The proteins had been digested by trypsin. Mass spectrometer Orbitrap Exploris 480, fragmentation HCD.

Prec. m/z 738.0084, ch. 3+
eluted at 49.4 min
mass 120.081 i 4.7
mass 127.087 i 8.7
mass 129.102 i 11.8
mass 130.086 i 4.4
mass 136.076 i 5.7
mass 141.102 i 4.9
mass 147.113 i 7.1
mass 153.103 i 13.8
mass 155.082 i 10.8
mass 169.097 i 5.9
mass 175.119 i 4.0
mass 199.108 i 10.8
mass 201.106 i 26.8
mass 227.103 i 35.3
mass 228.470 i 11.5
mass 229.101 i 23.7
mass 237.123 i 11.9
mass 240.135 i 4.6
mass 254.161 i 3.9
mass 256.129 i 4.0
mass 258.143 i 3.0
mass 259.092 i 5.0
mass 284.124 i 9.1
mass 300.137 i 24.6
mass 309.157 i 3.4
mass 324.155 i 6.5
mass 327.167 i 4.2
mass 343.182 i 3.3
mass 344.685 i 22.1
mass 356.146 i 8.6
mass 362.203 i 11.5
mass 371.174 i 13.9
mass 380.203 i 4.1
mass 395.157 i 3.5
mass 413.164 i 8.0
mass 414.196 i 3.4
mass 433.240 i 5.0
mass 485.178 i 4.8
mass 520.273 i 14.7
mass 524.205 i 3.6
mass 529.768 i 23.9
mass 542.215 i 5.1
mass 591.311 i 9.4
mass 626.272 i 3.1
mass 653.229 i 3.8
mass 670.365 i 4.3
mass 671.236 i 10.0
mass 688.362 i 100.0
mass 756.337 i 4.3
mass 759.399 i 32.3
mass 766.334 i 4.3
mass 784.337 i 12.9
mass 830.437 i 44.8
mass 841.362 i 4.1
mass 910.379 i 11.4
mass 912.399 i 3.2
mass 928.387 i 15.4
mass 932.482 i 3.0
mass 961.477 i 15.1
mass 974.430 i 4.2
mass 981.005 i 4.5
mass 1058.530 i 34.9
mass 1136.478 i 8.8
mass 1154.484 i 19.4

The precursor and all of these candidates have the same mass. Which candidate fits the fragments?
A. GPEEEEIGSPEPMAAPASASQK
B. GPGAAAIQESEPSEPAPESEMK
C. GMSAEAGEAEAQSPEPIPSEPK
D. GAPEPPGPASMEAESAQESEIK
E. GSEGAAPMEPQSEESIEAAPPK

Option A: GPEEEEIGSPEPMAAPASASQK.

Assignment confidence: high
Fragment ions:
| m/z | ion |
|---|---|
| 127.087 | a(2) |
| 129.102 | y(1)-H2O |
| 130.086 | y(1)-NH3 |
| 141.102 | internal AP-CO |
| 147.113 | y(1) |
| 155.082 | b(2) |
| 169.097 | internal AP |
| 199.108 | internal PE-CO |
| 201.106 | internal PM-CO |
| 227.103 | internal PE |
| 229.101 | internal PM |
| 240.135 | internal AAP |
| 256.129 | a(3) |
| 258.143 | y(2)-NH3 |
| 259.092 | internal EE |
| 284.124 | b(3) |
| 300.137 | internal PMA |
| 324.155 | internal PEP |
| 327.167 | internal APAS |
| 344.685 | y(7)(2+) |
| 356.146 | internal PEE |
| 362.203 | y(3) |
| 371.174 | internal PMAA |
| 380.203 | y(8)(2+) |
| 395.157 | b(4)-H2O |
| 413.164 | b(4) |
| 414.196 | internal PASAS |
| 433.240 | y(4) |
| 520.273 | y(5) |
| 529.768 | y(11)(2+) |
| 542.215 | b(5) |
| 591.311 | y(6) |
| 688.362 | y(7) |
| 756.337 | a(7) |
| 759.399 | y(8) |
| 784.337 | b(7) |
| 830.437 | y(9) |
| 841.362 | b(8) |
| 910.379 | b(9)-H2O |
| 928.387 | b(9) |
| 961.477 | y(10) |
| 1058.530 | y(11) |
| 1136.478 | b(11)-H2O |
| 1154.484 | b(11) |